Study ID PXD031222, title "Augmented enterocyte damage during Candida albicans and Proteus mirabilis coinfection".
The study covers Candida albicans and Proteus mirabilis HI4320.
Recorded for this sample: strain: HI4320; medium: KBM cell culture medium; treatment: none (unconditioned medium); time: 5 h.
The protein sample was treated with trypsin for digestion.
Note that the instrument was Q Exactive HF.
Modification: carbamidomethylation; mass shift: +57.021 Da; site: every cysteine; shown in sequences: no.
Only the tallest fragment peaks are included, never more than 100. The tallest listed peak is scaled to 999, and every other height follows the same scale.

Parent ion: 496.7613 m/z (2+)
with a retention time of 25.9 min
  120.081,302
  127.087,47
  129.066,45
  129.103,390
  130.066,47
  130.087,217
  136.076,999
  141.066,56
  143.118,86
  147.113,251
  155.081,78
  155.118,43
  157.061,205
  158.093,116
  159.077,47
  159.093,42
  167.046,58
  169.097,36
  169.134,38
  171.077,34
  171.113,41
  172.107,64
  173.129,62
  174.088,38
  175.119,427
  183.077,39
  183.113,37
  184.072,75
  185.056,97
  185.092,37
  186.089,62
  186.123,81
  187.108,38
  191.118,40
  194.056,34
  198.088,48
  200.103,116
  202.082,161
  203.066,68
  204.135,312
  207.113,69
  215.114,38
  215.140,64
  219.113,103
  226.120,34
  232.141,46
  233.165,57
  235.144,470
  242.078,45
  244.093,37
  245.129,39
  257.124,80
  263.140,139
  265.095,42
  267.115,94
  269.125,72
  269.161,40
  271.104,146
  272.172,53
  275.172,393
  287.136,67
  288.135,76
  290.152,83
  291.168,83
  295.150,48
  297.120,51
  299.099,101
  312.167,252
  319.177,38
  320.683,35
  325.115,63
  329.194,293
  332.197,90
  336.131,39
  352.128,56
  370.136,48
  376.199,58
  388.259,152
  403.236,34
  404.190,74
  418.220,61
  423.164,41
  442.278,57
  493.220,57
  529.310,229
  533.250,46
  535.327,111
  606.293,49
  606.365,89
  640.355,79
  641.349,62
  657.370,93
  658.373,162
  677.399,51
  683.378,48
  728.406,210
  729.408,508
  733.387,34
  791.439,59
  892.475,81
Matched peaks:
275.172 → y3
129.103 → y1-H2O
204.135 → y2
120.081 → imm. F
147.113 → y1
130.087 → y1-NH3
202.082 → b2
388.259 → y4
200.103 → GAA internal
535.327 → y5
299.099 → b4-NH3
185.056 → b2-NH3
332.197 → AFI internal
606.365 → y6
290.152 → AAF internal
186.123 → y2-H2O
257.124 → GGAA internal
184.072 → b2-H2O
186.089 → GGA internal
791.439 → y9
677.399 → y7
370.136 → b5-NH3
242.078 → b3-NH3
174.088 → a2
187.108 → y2-NH3
403.236 → AAFI internal
Ranked matches: {"SNGGAAFIAGK": 0.99}
Mods: none
Theoretical neutral mass: 991.5087 Da
Error: -0.7 ppm
Share of listed intensity explained: 32%
Backbone bonds with an ion: 8 of 10
Taxon: Proteus mirabilis
Specificity: one end was not made by the enzyme